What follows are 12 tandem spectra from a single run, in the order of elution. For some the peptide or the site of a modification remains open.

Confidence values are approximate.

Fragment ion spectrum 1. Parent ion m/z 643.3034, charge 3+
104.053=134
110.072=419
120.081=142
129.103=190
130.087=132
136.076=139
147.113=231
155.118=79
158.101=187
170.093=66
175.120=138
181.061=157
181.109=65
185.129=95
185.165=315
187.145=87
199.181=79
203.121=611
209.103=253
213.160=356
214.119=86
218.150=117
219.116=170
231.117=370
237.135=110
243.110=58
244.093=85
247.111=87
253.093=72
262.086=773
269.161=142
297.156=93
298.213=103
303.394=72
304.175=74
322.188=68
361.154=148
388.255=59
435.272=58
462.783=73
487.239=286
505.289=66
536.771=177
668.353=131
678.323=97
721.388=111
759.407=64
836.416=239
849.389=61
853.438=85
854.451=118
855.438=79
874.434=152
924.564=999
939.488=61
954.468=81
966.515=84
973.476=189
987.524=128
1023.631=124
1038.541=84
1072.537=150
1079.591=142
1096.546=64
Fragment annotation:
y2 269.161
y4 505.289
y5 668.353
y7 854.451
y10 1096.546
y13^2+ 678.323
b2 231.117
a2 203.121
int GGQ 243.110
Imm-M 104.053
Imm-H 110.072
Imm-Y 136.076
Peptide: MVVNEGSDGGQSVYHVHL, probability 90%
Precursor mass error: -0.5 ppm; Explained intensity: 22%; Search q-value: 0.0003; Species: Homo sapiens; Measured neutral mass: 1926.888 Da; Peptide ends: one end was not made by the enzyme; Order not shown by the fragments: M1-V2, V3-E5, G6-D8, G9-Q11, S12-V13, H15-V16, H17-L18

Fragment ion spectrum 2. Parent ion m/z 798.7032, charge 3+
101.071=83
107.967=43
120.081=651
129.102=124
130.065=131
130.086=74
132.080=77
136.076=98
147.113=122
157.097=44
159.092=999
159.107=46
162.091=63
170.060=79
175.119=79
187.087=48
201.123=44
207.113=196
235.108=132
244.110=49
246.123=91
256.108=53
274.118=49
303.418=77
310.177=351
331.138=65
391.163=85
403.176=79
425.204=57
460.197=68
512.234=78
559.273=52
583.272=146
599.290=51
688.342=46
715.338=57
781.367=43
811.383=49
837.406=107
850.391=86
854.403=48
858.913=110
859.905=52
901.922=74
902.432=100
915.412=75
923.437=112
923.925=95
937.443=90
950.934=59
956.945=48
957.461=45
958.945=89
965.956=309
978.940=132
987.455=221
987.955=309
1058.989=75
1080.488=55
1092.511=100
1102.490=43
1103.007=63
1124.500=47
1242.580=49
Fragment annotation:
y1 147.113
y2 310.177
y3 425.204
y4 512.234
y5 583.272
y8 854.403
y16^2+ 858.913
y17^2+ 923.437
y18^2+ 958.945
y19^2+ 987.455
y20^2+ 1080.488
b2 235.108
b21^2+ 1124.500
y1-18 129.102
y1-17 130.086
y16-17^2+ 850.391
y19-17^2+ 978.940
b3-18 403.176
b4-18 460.197
a2 207.113
int WG 244.110
int SW-28 246.123
int SW-18 256.108
int SW 274.118
int SWG 331.138
Imm-Q 101.071
Imm-F 120.081
Imm-Y 136.076
Imm-W 159.092
y19^2+ isotope 987.955
Peptide: FSWGAEGQRPGFGYGGR(+0.98)ASDYK, probability 95%
Precursor mass error: +2.2 ppm; Explained intensity: 66%; Species: Homo sapiens; Measured neutral mass: 2393.088 Da; Order not shown by the fragments: F1-S2, G7-Y14, G15-R17

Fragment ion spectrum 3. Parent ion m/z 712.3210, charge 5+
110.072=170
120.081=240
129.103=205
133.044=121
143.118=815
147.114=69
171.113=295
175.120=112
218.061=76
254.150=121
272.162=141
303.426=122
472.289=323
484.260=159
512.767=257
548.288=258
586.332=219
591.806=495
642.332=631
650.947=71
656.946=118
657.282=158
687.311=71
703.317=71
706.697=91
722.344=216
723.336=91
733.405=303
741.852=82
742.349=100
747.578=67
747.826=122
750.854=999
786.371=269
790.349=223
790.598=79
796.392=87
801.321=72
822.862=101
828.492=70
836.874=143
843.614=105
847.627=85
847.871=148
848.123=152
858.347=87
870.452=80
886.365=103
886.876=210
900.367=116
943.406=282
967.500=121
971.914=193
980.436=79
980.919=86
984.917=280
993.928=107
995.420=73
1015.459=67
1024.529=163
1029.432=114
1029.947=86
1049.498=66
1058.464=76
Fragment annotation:
y1 175.120
y4 472.289
y5 586.332
y6 733.405
y7 870.452
y8 967.500
y8^2+ 484.260
y9 1024.529
y9^2+ 512.767
y10^2+ 548.288
y11^2+ 591.806
y12^2+ 642.332
y13^2+ 722.344
y14^2+ 750.854
y15^2+ 786.371
b2 171.113
b3 272.162
b10 1049.498
b16^2+ 886.365
b17^2+ 943.406
b18^2+ 993.928
b19^2+ 1029.432
y14-18^2+ 741.852
y14-17^2+ 742.349
b3-18 254.150
b18-18^2+ 984.917
a2 143.118
int GC(+57.02) 218.061
Imm-H 110.072
Imm-F 120.081
Imm-C(cam) 133.044
Peptide: GLTEGLHGFHVHEFGDNTAGC(+57.02)TSAGPHFNPLSR, carrying a calcium ion in place of two protons (+37.947 Da) at an undetermined site, probability 90%
Species: Homo sapiens; Measured neutral mass: 3556.569 Da

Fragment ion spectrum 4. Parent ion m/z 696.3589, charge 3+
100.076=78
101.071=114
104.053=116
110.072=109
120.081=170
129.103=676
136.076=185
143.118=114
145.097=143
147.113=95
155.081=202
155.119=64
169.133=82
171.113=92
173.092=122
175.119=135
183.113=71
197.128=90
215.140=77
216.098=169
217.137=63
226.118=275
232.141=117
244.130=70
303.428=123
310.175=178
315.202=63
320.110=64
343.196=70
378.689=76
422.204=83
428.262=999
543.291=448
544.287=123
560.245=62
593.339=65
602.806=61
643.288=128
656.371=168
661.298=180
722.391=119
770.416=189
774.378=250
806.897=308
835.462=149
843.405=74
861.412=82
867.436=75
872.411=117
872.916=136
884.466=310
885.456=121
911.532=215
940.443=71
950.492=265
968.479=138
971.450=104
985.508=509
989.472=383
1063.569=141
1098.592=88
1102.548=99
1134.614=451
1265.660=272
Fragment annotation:
y1 175.119
y2 232.141
y4 428.262
y5 543.291
y6 656.371
y7 770.416
y8 884.466
y9 985.508
y10 1098.592
b6 560.245
b7 661.298
b8 774.378
b9 861.412
b10 989.472
b11 1102.548
y8-17 867.436
y9-17 968.479
b2-17 183.113
b7-18 643.288
b8-18^2+ 378.689
b9-18 843.405
b9-18^2+ 422.204
int AT-28 145.097
int AT-18 155.081
int PV-28 169.133
int AT 173.092
int PV 197.128
int TL 215.140
int SQ 216.098
int QIT 343.196
Imm-Q 101.071
Peptide: KACADATLSQITNNIDPVGR, probability 99%
Precursor mass error: +3.4 ppm; Explained intensity: 52%; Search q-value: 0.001; Species: Homo sapiens; Measured neutral mass: 2086.055 Da; Order not shown by the fragments: K1-A6, P17-V18

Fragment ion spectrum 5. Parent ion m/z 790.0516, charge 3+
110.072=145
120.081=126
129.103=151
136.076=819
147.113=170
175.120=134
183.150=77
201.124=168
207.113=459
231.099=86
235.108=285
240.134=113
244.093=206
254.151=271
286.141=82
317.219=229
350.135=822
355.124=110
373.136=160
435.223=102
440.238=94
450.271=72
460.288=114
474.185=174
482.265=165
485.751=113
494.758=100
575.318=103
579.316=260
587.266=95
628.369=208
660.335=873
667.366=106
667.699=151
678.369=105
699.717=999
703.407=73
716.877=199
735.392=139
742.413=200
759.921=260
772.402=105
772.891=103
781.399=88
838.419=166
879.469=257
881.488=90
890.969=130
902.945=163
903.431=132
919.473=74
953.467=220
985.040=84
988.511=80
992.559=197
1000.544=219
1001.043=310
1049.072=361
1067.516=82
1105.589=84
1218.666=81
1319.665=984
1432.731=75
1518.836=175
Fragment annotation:
y1 175.120
y4 460.288
y5 575.318
y6 703.407
y12 1319.665
y12^2+ 660.335
y13^2+ 716.877
y15^2+ 838.419
y16^2+ 902.945
y17^2+ 953.467
y19^2+ 1067.516
b2 235.108
b3 350.135
y14-17^2+ 772.402
a2 207.113
int SL 201.124
int TE 231.099
int DQ 244.093
int EDQ-18 355.124
int EDQ 373.136
int TEDQ 474.185
Imm-Y 136.076
Peptide: YADLTEDQLPSCESLKDTIAR, probability 99%
Precursor mass error: +2.8 ppm; Explained intensity: 48%; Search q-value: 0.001; Species: Homo sapiens; Measured neutral mass: 2367.133 Da; Order not shown by the fragments: Y1-A2, D7-Q8, P10-L15, T18-A20

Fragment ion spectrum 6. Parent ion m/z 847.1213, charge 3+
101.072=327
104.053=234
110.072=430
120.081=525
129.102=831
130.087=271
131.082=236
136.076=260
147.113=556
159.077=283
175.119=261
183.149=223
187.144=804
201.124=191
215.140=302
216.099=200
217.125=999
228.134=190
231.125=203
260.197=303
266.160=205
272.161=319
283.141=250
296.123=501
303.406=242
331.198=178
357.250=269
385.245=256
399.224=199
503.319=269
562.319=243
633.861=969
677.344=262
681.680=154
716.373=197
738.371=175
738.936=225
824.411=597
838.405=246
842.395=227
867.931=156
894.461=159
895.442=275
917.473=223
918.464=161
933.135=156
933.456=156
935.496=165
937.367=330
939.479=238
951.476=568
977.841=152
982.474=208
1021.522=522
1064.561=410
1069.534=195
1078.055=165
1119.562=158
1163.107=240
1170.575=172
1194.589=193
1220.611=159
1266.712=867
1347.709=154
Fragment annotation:
y1 147.113
y2 260.197
y5 503.319
y8 894.461
y9 951.476
y10 1064.561
y16^2+ 867.931
y17^2+ 917.473
y19^2+ 1021.522
y20^2+ 1078.055
y22^2+ 1163.107
b2 215.140
b3 272.161
b4 385.245
b13 1347.709
y1-18 129.102
y1-17 130.087
a2 187.144
a4 357.250
Imm-Q 101.072
Imm-H 110.072
Imm-F 120.081
Peptide: TIGLIHAVANNQDKLGFEDGSVLK, probability 99%
Precursor mass error: -0.8 ppm; Explained intensity: 41%; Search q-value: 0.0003; Species: Homo sapiens; Measured neutral mass: 2538.342 Da; Peptide ends: one end was not made by the enzyme; Order not shown by the fragments: T1-I2, H6-A7, A9-D13, F17-D19, G20-V22

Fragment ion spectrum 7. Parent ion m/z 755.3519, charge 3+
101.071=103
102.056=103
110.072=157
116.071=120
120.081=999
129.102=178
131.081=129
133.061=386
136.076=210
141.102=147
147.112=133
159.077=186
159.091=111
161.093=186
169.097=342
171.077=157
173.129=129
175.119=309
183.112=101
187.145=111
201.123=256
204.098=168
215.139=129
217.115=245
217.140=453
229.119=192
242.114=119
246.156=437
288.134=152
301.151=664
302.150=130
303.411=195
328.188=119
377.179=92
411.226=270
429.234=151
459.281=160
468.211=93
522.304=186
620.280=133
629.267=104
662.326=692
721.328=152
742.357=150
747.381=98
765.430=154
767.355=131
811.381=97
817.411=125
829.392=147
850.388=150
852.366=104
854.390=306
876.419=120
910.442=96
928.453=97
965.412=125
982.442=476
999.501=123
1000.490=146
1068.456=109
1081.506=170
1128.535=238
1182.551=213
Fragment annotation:
y1 133.061
y2 204.098
y3 301.151
b5 629.267
b6 742.357
b7 829.392
b8 928.453
b9 999.501
b10 1128.535
b17^2+ 982.442
b7-18 811.381
b8-18 910.442
Imm-Q 101.071
Imm-E 102.056
Imm-H 110.072
Imm-F 120.081
Imm-Y 136.076
Peptide: AYHEQLSVAEITNAC(+57.02)FEPAN, probability 90%
Precursor mass error: +5.4 ppm; Explained intensity: 33%; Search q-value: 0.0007; Measured neutral mass: 2263.034 Da; Peptide ends: one end was not made by the enzyme; Order not shown by the fragments: A1-Q5, I11-E17

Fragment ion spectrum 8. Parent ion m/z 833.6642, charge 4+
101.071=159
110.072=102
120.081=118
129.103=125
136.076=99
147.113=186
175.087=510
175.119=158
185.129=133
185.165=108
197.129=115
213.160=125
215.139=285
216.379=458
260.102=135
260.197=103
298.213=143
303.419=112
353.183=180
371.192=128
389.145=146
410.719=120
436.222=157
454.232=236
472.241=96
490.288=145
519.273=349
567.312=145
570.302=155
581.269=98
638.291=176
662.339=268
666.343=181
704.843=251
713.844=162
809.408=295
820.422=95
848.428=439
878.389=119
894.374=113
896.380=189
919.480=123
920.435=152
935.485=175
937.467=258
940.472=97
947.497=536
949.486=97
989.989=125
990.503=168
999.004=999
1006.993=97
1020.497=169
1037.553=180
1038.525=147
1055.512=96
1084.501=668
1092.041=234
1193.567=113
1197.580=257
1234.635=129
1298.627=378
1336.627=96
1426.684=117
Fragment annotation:
y1 147.113
y5 570.302
y18^2+ 999.004
y18^3+ 666.343
y20^2+ 1092.041
b5 581.269
b6 638.291
b8 848.428
b9 947.497
y1-18 129.103
int W(+15.99)GE 389.145
Imm-Q 101.071
Imm-H 110.072
Imm-F 120.081
Imm-Y 136.076
Peptide: VDHQTGPIVW(+15.99)GEPGTNGQHAFYQLIHQGTK, probability 35%; alternatively other, probability 65%
Measured neutral mass: 3330.628 Da

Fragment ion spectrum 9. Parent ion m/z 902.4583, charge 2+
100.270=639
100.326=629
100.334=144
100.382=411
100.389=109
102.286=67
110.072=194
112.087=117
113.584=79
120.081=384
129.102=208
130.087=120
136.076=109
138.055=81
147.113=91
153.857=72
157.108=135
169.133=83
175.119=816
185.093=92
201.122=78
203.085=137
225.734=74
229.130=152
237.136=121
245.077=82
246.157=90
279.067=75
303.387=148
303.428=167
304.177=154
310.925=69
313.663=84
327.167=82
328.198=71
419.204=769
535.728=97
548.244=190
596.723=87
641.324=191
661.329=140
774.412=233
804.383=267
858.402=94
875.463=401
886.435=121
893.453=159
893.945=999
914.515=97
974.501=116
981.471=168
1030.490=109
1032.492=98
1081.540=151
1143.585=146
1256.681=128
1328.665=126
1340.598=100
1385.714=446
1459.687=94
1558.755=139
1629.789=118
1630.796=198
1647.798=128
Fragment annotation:
y1 175.119
y2 246.157
y10 1030.490
y11 1143.585
y12 1256.681
y13 1385.714
y15 1647.798
b2 304.177
b3 419.204
b4 548.244
b5 661.329
b6 774.412
b8 974.501
b12 1328.665
b13 1459.687
b14 1558.755
b15 1629.789
y1-18 157.108
y2-17 229.130
y3-17 328.198
y15-17 1630.796
b7-17 886.435
p-18^2+ 893.453
p-17^2+ 893.945
int DE 245.077
Imm-R-17 112.087
Imm-F 120.081
Peptide: RFDEILEASD(-18.01)GIMVAR, probability 70%; alternatively RFDEILEAS(-18.01)DGIMVAR, probability 20%
The fragments leave the site open.
Species: Homo sapiens; Measured neutral mass: 1802.902 Da

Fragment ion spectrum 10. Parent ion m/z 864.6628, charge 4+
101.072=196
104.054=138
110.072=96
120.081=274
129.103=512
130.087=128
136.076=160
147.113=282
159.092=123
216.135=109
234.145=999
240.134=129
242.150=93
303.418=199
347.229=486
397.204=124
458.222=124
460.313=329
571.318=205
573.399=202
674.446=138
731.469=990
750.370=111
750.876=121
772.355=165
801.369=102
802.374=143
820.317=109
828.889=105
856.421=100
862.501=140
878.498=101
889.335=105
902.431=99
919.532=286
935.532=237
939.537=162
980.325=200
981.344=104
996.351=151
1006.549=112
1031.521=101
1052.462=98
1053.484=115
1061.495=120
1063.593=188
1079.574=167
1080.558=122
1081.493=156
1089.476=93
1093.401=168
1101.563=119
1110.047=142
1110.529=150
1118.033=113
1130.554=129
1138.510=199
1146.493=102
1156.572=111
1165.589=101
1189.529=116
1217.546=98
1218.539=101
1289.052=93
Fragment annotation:
y1 147.113
y2 234.145
y3 347.229
y4 460.313
y5 573.399
y6 674.446
y7 731.469
y8 878.498
y9 935.532
y11 1079.574
b4 458.222
b7 820.317
b19^2+ 1081.493
b21^2+ 1138.510
b23^2+ 1217.546
y1-18 129.103
y1-17 130.087
y2-18 216.135
y22-18^2+ 1080.558
b2-18 240.134
int LQ 242.150
Imm-Q 101.072
Imm-M 104.054
Imm-H 110.072
Imm-F 120.081
Peptide: KEAESC(+57.02)DC(+57.02)LQGFQLTHSLGGGTGSGM(+15.99)GTLLISK, probability 25%; alternatively KESESC(+57.02)DC(+57.02)LQGFQLTHSLGGGTGSGMGTLLISK, probability 10%; alternatively other, probability 65%
Measured neutral mass: 3454.622 Da

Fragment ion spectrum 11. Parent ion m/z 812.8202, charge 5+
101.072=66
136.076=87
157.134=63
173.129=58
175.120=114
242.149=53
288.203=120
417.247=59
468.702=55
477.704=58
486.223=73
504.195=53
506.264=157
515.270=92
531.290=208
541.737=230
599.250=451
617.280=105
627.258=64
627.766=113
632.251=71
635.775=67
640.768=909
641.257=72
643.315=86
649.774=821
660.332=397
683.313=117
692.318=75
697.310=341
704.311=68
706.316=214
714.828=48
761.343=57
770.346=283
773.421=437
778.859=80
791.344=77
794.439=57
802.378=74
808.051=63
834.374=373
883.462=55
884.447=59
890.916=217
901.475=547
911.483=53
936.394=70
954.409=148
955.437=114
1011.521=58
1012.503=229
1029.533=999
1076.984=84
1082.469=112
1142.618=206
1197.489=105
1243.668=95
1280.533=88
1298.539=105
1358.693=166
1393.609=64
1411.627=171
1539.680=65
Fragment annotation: no ion series assigned
Peptide: no peptide assigned
Measured neutral mass: 4059.065 Da

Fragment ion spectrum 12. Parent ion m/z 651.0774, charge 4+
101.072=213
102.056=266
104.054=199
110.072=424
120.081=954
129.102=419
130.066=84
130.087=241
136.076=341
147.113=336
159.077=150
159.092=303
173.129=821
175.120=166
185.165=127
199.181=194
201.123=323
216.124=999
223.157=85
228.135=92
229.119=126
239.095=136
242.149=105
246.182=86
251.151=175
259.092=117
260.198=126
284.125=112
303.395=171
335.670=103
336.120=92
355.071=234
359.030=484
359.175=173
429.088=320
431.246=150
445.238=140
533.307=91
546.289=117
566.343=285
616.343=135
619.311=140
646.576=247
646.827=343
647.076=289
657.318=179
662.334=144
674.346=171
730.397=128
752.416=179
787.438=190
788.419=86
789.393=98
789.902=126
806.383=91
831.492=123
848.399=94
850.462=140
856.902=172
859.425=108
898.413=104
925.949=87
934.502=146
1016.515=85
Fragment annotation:
y1 147.113
y2 246.182
y14^2+ 806.383
y15^2+ 856.902
b5 566.343
b6 752.416
b7^2+ 445.238
b10^2+ 616.343
b12^2+ 730.397
b14^2+ 859.425
b16^3+ 657.318
y1-18 129.102
y1-17 130.087
y15-17^2+ 848.399
b3-18^2+ 175.120
p-18^4+ 646.576
p-17^4+ 646.827
Imm-Q 101.072
Imm-E 102.056
Imm-M 104.054
Imm-H 110.072
Imm-W 159.092
p-17^4+ isotope 647.076
Peptide: RPIAQWHTLQVEEEVDAMLAVK + a calcium ion in place of two protons (+37.947 Da) (site open), probability 40%; alternatively other, probability 60%
Measured neutral mass: 2600.280 Da

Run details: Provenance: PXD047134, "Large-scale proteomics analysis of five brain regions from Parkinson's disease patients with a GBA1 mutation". The sample was sourced from Homo sapiens. The sample: material: brain tissue; clinical group: idiopathic Parkinson's disease. The sample was digested using trypsin. Spectra were recorded on Q Exactive HF using HCD fragmentation.